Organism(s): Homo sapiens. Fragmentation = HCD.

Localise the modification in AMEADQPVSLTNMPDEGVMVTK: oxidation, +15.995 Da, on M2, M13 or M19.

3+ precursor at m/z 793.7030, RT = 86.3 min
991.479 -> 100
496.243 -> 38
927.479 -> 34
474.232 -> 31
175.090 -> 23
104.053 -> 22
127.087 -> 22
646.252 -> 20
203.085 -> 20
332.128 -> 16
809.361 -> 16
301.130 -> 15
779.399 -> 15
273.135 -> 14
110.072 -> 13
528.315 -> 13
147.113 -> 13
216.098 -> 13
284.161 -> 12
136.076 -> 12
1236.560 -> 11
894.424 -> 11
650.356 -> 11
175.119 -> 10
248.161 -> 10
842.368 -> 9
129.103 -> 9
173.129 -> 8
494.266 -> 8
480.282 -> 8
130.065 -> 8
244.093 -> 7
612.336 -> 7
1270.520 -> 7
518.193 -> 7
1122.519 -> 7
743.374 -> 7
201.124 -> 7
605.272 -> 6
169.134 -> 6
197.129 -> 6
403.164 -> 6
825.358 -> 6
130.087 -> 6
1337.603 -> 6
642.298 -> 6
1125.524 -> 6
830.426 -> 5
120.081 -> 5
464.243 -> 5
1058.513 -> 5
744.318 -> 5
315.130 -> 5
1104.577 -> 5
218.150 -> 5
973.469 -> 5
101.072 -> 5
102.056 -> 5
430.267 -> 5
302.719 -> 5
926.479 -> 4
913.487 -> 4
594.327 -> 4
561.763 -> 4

Site assignment: M19 (AMEADQPVSLTNMPDEGVM[+15.9949]VTK). Compatible with y9 2+ at 496.243, y7 at 779.399 and y9 at 991.479: M19. Not compatible: M13. A modification at M19 accounts for y9 2+ at 496.243, b6 at 646.252 and y9 at 991.479, whereas one at M2 does not.

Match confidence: 0.99
Assignments:
101.072	imm Q
102.056	imm E
104.053	imm M
129.103	y1-H2O
130.087	y1-NH3
147.113	y1
169.134	int PV-CO
173.129	int SL-CO
175.090	a2
197.129	int PV
201.124	int SL
203.085	b2
216.098	int TN
244.093	int DQ
248.161	y2
284.161	int PVS
315.130	int ADQ
332.128	b3
403.164	b4
430.267	y4-CH4SO
464.243	y9-CH4SO 2+
494.266	y4
496.243	y9 2+
518.193	b5
561.763	y10 2+
612.336	int PVSLTN
646.252	b6
650.356	y6
779.399	y7
830.426	y8-CH4SO
842.368	b8
894.424	y8
927.479	y9-CH4SO
973.469	y9-H2O
991.479	y9
1058.513	y10-CH4SO
1122.519	y10
1125.524	b11-H2O
1236.560	y11
1337.603	y12